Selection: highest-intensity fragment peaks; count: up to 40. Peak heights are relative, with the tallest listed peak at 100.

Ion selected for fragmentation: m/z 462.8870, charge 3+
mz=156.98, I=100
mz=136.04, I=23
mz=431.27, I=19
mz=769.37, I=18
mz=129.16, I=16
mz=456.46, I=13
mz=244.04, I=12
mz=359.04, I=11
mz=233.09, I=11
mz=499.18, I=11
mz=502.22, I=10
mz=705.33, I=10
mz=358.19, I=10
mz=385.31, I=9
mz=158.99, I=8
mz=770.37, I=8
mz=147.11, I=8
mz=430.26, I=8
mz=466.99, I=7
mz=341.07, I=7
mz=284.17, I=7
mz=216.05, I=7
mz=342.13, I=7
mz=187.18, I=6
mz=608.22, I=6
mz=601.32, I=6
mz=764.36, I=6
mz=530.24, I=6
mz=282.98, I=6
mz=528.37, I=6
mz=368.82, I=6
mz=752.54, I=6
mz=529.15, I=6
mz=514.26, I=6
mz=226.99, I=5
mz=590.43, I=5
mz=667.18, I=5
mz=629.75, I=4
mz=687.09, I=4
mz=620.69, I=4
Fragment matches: 147.11: y1 +K; 284.17: y2 +H; 431.27: y3 +M[Oxidation]; 502.22: y4 +A; 601.32: y5 +V; 769.37: y7 +PA; 385.31: y7²⁺; 244.04: b2 +NE; 620.69: b11²⁺; 129.16: y1-H2O; 341.07: b3-NH3; 358.19: b3 or b6²⁺; 136.04: Imm-Y; 770.37: y7 isotope
Assignment: NENPYPAVAM[Oxidation]HK
Chance of being right: 99%
Chemical formula: C60H91N17O19S
Calculated monoisotopic mass: 1385.6398 Da
Explained intensity: 36%
Cleavages seen: 7 of 11
Observed mass: 1385.639 Da

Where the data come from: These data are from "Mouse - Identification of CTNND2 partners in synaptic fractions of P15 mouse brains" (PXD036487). Sample from Mus musculus. Experimental condition: strain: Swiss; material: brain synaptic membrane fraction; time: postnatal day 15. The protease here was trypsin. The peptide ions were fragmented by HCD; the mass spectrometer was Orbitrap Fusion. The fragment scans are low resolution (about ±0.5 m/z).